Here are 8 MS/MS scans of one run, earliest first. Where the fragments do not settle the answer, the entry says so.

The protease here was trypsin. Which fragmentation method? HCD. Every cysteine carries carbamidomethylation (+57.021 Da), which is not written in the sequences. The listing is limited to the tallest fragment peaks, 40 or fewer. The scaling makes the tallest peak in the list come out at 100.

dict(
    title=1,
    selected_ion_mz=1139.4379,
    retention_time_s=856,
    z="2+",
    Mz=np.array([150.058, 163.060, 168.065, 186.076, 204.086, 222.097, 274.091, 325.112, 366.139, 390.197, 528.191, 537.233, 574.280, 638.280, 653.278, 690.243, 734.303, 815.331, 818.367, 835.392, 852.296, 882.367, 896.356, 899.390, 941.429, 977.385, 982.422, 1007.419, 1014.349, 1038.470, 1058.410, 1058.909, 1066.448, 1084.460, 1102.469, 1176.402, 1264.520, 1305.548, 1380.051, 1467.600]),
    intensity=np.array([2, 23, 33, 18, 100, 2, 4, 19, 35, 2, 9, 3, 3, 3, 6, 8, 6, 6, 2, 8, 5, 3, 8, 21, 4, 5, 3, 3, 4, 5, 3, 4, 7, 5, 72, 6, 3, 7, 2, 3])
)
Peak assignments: 168.065 [HexNAc-2H2O oxonium]; 186.076 [HexNAc-H2O oxonium]; 204.086 [HexNAc oxonium]; 366.139 [HexHexNAc oxonium]; 390.197 [y3]; 528.191 [Hex2HexNAc oxonium]; 537.233 [y4]; 574.280 [y5-CH4SO]; 638.280 [y5]; 653.278 [Y2++]; 734.303 [Y3++]; 815.331 [Y4++]; 896.356 [Y5++]; 899.390 [Y0]; 1102.469 [Y1]; 1305.548 [Y2]; 1467.600 [Y3]
Interpretation: NFTM[Oxidation]NEK carrying about 1378 Da of N-glycan of unsettled composition (90%)

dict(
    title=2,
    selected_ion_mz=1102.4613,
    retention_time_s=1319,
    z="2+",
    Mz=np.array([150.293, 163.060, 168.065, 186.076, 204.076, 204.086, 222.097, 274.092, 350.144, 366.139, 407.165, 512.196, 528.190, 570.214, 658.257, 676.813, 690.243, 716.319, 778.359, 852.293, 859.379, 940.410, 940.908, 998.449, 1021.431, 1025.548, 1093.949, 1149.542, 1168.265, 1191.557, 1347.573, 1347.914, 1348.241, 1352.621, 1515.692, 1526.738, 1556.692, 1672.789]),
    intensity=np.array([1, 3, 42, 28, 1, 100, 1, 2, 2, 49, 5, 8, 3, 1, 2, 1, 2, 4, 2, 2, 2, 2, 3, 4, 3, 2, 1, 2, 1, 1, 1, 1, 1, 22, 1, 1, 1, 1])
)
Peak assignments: nothing assigned
Interpretation: unidentified

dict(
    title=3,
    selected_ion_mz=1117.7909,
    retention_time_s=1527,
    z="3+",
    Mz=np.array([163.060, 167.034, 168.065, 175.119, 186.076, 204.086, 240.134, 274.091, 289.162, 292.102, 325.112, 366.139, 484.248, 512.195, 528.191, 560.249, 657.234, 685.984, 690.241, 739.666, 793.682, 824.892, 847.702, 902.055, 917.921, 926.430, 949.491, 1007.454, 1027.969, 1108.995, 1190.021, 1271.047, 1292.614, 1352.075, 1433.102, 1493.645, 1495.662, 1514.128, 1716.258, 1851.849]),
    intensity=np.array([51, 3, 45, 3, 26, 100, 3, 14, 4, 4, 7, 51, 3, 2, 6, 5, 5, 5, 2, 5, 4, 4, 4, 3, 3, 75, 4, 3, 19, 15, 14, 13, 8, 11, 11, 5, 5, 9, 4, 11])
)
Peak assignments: nothing assigned
Interpretation: no reliable match

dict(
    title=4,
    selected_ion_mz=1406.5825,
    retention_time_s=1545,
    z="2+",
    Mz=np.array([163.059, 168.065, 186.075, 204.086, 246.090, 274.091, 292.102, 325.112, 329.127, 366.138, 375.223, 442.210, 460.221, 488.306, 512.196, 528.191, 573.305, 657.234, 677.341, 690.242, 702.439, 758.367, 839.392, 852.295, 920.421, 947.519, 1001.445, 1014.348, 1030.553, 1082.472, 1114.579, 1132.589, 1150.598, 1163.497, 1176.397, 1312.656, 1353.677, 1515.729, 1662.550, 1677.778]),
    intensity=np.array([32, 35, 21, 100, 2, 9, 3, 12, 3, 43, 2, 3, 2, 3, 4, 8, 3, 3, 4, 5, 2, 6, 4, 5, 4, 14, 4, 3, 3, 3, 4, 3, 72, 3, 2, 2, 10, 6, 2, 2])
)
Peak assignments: 168.065 [HexNAc-2H2O oxonium]; 186.075 [HexNAc-H2O oxonium]; 204.086 [HexNAc oxonium]; 246.090 [b2]; 329.127 [b3-H2O]; 366.138 [HexHexNAc oxonium]; 375.223 [y3]; 442.210 [b4-H2O]; 460.221 [b4]; 488.306 [y4]; 528.191 [Hex2HexNAc oxonium]; 573.305 [b5]; 677.341 [Y2++]; 702.439 [y6]; 758.367 [Y3++]; 839.392 [Y4++]; 920.421 [Y5++]; 947.519 [Y0]; 1150.598 [Y1]; 1353.677 [Y2]; 1515.729 [Y3]; 1677.778 [Y4]
Interpretation: NMTLLVEK carrying about 1865 Da of N-glycan of unsettled composition (90%)

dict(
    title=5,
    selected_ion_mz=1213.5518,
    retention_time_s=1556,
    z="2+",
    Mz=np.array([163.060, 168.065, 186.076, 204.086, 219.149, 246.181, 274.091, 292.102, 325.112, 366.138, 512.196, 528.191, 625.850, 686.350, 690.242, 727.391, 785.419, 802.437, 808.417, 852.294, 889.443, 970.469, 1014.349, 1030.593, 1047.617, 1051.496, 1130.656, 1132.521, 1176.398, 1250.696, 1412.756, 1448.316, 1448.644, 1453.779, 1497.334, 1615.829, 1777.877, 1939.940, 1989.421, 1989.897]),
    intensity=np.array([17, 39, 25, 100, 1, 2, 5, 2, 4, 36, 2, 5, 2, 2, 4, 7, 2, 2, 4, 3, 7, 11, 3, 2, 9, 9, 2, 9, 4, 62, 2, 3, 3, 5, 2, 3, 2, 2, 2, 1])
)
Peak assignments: nothing assigned
Interpretation: unidentified

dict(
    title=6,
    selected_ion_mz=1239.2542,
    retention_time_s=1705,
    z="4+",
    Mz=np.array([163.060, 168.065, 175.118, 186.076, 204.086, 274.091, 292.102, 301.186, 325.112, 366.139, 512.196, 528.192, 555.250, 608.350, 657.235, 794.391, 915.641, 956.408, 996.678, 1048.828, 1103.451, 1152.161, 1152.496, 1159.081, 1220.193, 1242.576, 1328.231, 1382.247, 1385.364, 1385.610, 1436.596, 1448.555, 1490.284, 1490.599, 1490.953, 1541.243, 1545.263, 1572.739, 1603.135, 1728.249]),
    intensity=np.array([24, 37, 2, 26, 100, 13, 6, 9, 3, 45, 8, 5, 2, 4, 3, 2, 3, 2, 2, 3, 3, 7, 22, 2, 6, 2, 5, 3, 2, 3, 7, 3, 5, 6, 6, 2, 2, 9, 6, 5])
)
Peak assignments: nothing assigned
Interpretation: not identified

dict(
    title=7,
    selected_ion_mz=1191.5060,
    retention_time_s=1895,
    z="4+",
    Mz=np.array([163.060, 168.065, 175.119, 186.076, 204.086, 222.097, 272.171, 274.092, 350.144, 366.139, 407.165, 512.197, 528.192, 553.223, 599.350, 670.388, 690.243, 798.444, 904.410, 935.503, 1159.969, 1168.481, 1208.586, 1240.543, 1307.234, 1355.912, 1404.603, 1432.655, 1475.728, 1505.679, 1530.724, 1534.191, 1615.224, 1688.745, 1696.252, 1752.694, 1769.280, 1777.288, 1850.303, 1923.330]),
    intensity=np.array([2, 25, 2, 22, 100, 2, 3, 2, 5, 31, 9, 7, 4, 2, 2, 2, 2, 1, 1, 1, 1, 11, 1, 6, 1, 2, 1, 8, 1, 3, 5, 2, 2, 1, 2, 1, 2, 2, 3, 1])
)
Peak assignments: 168.065 [HexNAc-2H2O oxonium]; 175.119 [y1]; 186.076 [HexNAc-H2O oxonium]; 204.086 [HexNAc oxonium]; 366.139 [HexHexNAc oxonium]; 512.197 [HexHexNAcFuc oxonium]; 528.192 [Hex2HexNAc oxonium]; 599.350 [y5]; 670.388 [y6]; 798.444 [y7]; 935.503 [y8]; 1168.481 [b12-H2O]; 1432.655 [Y1++]; 1475.728 [y12]; 1505.679 [Y1+Fuc++]; 1534.191 [Y2++]; 1615.224 [Y3++]; 1696.252 [Y4++]
Interpretation: ANDSDQGANAEIEYTFHQAPEVVR, glycosylated (about 2102 Da of glycan, composition uncertain) (90%)

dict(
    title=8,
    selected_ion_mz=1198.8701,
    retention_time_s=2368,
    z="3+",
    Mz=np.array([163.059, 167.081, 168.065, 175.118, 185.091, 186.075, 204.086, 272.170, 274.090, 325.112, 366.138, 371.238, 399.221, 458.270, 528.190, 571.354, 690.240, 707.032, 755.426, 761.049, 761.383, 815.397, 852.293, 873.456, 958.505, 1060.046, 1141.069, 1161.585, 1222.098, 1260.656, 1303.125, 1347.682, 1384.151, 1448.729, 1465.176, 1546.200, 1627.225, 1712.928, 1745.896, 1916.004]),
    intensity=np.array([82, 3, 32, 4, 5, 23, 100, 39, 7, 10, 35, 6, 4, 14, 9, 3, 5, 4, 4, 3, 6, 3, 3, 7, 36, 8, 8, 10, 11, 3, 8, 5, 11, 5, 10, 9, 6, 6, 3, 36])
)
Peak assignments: 167.081 [int PS-H2O]; 168.065 [HexNAc-2H2O oxonium]; 175.118 [y1]; 185.091 [int PS]; 186.075 [HexNAc-H2O oxonium]; 204.086 [HexNAc oxonium]; 272.170 [y2]; 274.090 [NeuAc-H2O oxonium]; 366.138 [HexHexNAc oxonium]; 371.238 [y3]; 399.221 [int PSLT]; 458.270 [y4]; 528.190 [Hex2HexNAc oxonium]; 571.354 [y5]; 707.032 [Y2+++]; 755.426 [b8]; 761.049 [Y3+++]; 761.383 [Y3+++ isotope]; 958.505 [y8]; 1060.046 [Y2++]; 1141.069 [Y3++]; 1222.098 [Y4++]; 1303.125 [Y5++]; 1712.928 [Y0]; 1916.004 [Y1]
Interpretation: GLPSLTSVSWNISVPR plus an N-glycan near 1882 Da; its composition is open (90%)